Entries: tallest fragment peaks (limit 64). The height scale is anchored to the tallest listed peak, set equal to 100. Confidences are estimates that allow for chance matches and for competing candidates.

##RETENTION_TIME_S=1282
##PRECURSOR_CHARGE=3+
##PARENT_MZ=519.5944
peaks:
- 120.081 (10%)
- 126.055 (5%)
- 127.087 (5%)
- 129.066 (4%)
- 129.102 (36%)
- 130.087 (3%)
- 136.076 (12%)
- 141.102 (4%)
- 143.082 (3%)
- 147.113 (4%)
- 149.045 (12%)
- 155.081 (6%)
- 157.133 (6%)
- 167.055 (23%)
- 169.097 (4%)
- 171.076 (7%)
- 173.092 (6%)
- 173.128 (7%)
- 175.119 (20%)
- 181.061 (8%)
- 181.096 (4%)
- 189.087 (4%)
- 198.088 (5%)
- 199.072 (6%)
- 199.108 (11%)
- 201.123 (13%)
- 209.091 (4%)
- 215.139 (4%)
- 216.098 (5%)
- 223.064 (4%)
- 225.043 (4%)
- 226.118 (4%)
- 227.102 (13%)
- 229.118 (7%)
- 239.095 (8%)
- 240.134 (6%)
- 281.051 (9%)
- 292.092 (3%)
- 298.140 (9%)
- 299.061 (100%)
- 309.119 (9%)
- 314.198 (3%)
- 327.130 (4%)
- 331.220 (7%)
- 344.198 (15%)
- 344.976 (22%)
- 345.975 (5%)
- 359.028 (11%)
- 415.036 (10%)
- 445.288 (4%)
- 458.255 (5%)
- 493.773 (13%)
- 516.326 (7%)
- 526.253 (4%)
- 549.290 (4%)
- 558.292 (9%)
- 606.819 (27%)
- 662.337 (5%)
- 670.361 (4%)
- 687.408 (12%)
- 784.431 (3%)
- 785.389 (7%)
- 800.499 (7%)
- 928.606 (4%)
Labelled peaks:
175.119  y1 +R
331.220  y2 +R
344.198  y5(2+) +NLE
458.255  y7(2+) +LD
493.773  y8(2+) +A
558.292  y9(2+) +E
606.819  y10(2+) +P
670.361  y5-NH3
785.389  y6-NH3
549.290  y9-H2O(2+)
662.337  y11-NH3(2+)
199.072  b2-H2O
327.130  b3-H2O
189.087  a2
298.140  internal PEA
526.253  internal PEALD
Best candidate: ESQPEALDNLERR, probability 0.99
PTMs: none; Elemental formula: C63H105N21O25; Monoisotopic mass: 1555.7590 Da; Mass error: +1.5 ppm; Matched intensity: 23%; Backbone bonds with an ion: 7 of 12; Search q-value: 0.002; Protein: Heat shock protein (AA0117_g11571, A0A177DYU1); Observed mass: 1555.761 Da; Order not shown by the fragments: E1-Q3, L7-D8, N9-E11

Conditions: The sample: organism: Alternaria alternata; material: resting conidia. Protease for the digest: trypsin. The mass spectrometer used for acquisition was Q Exactive.